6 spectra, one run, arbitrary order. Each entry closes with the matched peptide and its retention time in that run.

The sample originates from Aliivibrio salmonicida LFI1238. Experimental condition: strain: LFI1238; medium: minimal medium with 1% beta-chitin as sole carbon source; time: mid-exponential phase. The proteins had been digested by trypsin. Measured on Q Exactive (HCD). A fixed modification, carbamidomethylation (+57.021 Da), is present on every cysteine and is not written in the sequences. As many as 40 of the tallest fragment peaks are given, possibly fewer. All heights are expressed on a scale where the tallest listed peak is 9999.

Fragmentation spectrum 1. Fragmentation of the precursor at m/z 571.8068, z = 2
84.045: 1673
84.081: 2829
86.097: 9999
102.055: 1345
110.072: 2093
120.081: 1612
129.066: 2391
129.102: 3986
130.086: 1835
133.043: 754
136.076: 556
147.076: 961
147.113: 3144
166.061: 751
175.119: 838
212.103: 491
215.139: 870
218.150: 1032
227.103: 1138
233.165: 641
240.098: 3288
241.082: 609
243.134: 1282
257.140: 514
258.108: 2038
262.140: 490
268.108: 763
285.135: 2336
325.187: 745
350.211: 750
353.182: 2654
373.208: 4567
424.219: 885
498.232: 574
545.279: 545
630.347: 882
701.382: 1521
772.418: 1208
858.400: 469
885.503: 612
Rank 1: EQLAASGLPEK
Reliability: 99%
Ion assignments:
- 84.045: immonium E-H2O
- 84.081: immonium K-NH3
- 86.097: immonium L/I
- 102.055: a1
- 129.102: y1-H2O
- 130.086: y1-NH3
- 147.113: y1
- 227.103: int PE
- 240.098: b2-H2O
- 241.082: b2-NH3
- 258.108: b2
- 353.182: b3-H2O
- 373.208: y3
- 424.219: b4-H2O
- 630.347: y6
- 701.382: y7
- 772.418: y8
- 885.503: y9
Recorded at 18.3 min

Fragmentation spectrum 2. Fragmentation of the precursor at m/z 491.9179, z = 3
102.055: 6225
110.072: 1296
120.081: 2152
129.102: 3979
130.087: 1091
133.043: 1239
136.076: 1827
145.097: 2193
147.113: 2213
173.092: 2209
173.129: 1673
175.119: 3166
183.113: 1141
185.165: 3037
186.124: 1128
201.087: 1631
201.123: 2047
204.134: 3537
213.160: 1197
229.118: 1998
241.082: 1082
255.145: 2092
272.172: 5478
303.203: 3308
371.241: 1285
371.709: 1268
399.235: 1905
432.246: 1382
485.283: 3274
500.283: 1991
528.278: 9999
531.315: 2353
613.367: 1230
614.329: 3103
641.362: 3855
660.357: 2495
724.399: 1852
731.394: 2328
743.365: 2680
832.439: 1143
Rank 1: VICTASVEENVPR
Reliability: 99%
Ion assignments:
- 102.055: immonium E
- 133.043: immonium C(cam)
- 175.119: y1
- 185.165: a2
- 186.124: y3++
- 213.160: b2
- 255.145: y2-NH3
- 272.172: y2
- 371.241: y3
- 485.283: y4
- 614.329: y5
- 743.365: y6
Apparently also in the isolation window: RIEEITAEVEVGK (3+, m/z 491.60): y1 147.113, y2 204.134, y3 303.203, b3 399.235, y4 432.246, b4 528.278, y5 531.315, b5 641.362, y6 660.357, y7 731.394, y8 832.439
Recorded at 22.7 min

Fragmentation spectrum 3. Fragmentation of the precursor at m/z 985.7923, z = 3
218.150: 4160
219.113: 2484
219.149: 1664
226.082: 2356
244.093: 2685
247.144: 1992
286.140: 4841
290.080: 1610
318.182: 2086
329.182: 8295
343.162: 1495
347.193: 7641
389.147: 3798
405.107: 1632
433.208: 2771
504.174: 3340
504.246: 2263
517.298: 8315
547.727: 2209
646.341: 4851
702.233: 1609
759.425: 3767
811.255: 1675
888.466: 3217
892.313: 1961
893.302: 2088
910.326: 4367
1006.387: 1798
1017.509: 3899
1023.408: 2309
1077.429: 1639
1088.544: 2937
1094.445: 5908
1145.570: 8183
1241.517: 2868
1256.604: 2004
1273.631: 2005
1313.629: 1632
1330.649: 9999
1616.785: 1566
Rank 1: ENYDCEVIAFVADVGQGAEELEGIEAK
Reliability: 99%
Ion assignments:
- 218.150: y2
- 219.113: int AF
- 219.149: int FV-CO
- 226.082: b2-H2O
- 244.093: b2
- 247.144: int FV
- 286.140: int VAD
- 290.080: int CE
- 318.182: int AFV
- 329.182: y3-H2O
- 343.162: int ADVG
- 347.193: y3
- 389.147: b3-H2O
- 405.107: int DCE
- 433.208: int FVAD
- 504.174: b4-H2O
- 517.298: y5
- 646.341: y6
- 759.425: y7
- 811.255: b6
- 888.466: y8
- 892.313: b7-H2O
- 893.302: b7-NH3
- 910.326: b7
- 1006.387: b8-NH3
- 1017.509: y9
- 1023.408: b8
- 1077.429: b9-NH3
- 1088.544: y10
- 1094.445: b9
- 1145.570: y11
- 1241.517: b10
- 1256.604: y12-NH3
- 1273.631: y12
- 1313.629: y13-NH3
- 1330.649: y13
Recorded at 73.1 min

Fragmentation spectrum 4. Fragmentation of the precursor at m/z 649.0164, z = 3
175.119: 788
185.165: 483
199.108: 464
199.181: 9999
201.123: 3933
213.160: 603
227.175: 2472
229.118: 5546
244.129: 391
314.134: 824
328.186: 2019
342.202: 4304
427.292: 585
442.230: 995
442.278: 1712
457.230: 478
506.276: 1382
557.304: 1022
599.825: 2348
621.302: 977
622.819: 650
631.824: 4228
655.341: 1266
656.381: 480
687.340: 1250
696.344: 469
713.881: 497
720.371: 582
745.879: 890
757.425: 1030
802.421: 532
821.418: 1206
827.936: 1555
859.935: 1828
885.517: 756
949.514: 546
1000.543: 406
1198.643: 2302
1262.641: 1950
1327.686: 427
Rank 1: LIDIVEPTDKTVDALM(+15.99)R
Reliability: 99%
Ion assignments:
- 175.119: y1
- 185.165: int IV-CO
- 199.108: int PT
- 199.181: a2
- 201.123: int TV
- 213.160: int IV
- 227.175: b2
- 229.118: int ID
- 244.129: int DK
- 314.134: int PTD
- 328.186: int DIV
- 342.202: b3
- 442.230: int PTDK
- 442.278: y4-CH4SO
- 457.230: int DIVE
- 506.276: y4
- 557.304: y5-CH4SO
- 599.825: y11-CH4SO++
- 621.302: y5
- 622.819: y11-H2O++
- 631.824: y11++
- 687.340: y12-H2O++
- 696.344: y12++
- 713.881: y13-CH4SO++
- 720.371: y6
- 745.879: y13++
- 757.425: y7-CH4SO
- 802.421: y14++
- 821.418: y7
- 827.936: y15-CH4SO++
- 859.935: y15++
- 885.517: y8-CH4SO
- 949.514: y8
- 1000.543: y9-CH4SO
- 1198.643: y11-CH4SO
- 1262.641: y11
- 1327.686: y12-CH4SO
Recorded at 36.5 min

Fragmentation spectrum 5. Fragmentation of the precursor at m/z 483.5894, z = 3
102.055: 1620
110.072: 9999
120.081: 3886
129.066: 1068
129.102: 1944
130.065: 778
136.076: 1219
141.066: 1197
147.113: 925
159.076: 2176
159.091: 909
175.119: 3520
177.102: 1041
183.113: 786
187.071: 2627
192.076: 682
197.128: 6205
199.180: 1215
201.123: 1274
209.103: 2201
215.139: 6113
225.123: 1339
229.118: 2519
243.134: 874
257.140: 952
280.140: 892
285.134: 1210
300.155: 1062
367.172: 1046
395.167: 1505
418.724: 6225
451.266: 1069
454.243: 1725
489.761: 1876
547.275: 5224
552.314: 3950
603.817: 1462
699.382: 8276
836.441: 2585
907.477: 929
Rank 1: ELIDAAHFTYIR
Reliability: 99%
Ion assignments:
- 102.055: a1
- 110.072: immonium H
- 120.081: immonium F
- 136.076: immonium Y
- 159.076: int DA-CO
- 175.119: y1
- 187.071: int DA
- 201.123: int ID-CO
- 209.103: int AH
- 215.139: a2
- 225.123: b2-H2O
- 229.118: int ID
- 243.134: b2
- 257.140: int HF-CO
- 280.140: int AAH
- 285.134: int HF
- 300.155: int IDA
- 395.167: int DAAH
- 418.724: y6++
- 451.266: y3
- 454.243: y7++
- 489.761: y8++
- 547.275: y9++
- 552.314: y4
- 603.817: y10++
- 699.382: y5
- 836.441: y6
- 907.477: y7
Recorded at 35.1 min

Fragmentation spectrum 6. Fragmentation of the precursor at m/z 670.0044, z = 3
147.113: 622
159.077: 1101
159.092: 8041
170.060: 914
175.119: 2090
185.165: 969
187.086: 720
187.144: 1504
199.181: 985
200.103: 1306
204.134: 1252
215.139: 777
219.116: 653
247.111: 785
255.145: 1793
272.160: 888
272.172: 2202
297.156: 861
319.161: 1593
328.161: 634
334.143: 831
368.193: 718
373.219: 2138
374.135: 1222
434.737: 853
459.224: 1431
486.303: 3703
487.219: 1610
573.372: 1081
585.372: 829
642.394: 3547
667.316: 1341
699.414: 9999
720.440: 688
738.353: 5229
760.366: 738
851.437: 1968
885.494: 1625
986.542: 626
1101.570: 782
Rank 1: AGAQSVM(+15.99)VFDTWGGVLTPR
Reliability: 99%
Ion assignments:
- 159.092: immonium W
- 175.119: y1
- 187.144: int LT-CO
- 200.103: b3
- 215.139: int LT
- 219.116: int VM(+15.99)-CO
- 247.111: int VM(+15.99)
- 255.145: y2-NH3
- 272.172: y2
- 328.161: b4
- 334.143: int SVM(+15.99)
- 373.219: y3
- 434.737: y8-NH3++
- 486.303: y4
- 585.372: y5
- 642.394: y6
- 699.414: y7
- 760.366: b8
- 885.494: y8
- 986.542: y9
- 1101.570: y10
Recorded at 49.8 min